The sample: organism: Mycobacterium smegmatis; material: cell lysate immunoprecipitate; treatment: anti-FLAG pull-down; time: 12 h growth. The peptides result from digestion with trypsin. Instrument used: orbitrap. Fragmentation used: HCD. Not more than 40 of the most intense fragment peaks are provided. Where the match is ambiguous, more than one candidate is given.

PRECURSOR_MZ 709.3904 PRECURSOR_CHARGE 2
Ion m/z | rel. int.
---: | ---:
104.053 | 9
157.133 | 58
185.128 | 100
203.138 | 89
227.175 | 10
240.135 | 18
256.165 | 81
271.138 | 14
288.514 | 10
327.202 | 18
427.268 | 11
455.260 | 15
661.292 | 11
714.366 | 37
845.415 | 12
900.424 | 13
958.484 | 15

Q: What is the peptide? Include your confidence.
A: ALAAGASTAMLGSLLA (0.99)

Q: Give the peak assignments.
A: 203.14 is y(2); 185.13 is b(2); 256.17 is b(3); 327.20 is b(4); 455.26 is b(6); 845.42 is b(10); 157.13 is a(2); 427.27 is a(6); 227.18 is LL internal; 271.14 is AAGA internal; 104.05 is Imm-M

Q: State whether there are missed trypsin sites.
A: No, none.

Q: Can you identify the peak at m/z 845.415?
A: m/z 845.415 = b(10); the first 10 residues (ALAAGASTAM), charge 1+.

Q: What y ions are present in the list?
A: y2.

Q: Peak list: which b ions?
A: b2, b3, b4, b6 and b10.